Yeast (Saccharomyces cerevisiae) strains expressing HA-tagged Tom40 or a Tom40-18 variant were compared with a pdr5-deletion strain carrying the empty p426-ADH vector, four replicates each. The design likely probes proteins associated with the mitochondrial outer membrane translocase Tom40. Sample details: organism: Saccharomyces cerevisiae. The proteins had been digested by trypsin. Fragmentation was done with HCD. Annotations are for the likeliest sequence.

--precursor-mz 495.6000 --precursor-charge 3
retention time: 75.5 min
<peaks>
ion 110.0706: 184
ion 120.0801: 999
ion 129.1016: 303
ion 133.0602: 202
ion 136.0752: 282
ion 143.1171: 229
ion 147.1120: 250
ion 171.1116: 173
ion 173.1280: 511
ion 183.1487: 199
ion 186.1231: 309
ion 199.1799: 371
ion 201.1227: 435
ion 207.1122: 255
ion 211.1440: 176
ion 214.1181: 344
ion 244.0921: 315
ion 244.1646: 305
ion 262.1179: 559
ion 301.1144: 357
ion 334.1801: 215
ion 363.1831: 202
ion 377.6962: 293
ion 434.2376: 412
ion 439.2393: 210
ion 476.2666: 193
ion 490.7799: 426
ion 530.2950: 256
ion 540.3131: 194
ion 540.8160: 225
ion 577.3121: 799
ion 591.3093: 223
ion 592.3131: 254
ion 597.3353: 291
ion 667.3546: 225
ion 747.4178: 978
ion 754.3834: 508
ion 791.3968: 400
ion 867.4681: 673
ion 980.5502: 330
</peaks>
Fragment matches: 147.11 = y1 +K | 244.16 = y2 +P | 530.30 = y5 +ANT | 667.35 = y6 +H | 334.18 = y6^2 | 754.38 = y7 +S | 377.70 = y7^2 | 867.47 = y8 +L | 434.24 = y8^2 | 980.55 = y9 +I | 490.78 = y9^2 | 540.31 = y10^2 +V | 597.34 = y11^2 +N | 129.10 = y1-H2O | 110.07 = imm. H | 120.08 = imm. F | 540.82 = y10^2+i
Peptide candidates:
#1 GSFNVILSHANTPK 99%
PTMs: none
Matched intensity: 43%
Order not shown by the fragments: G1-F3, A10-T12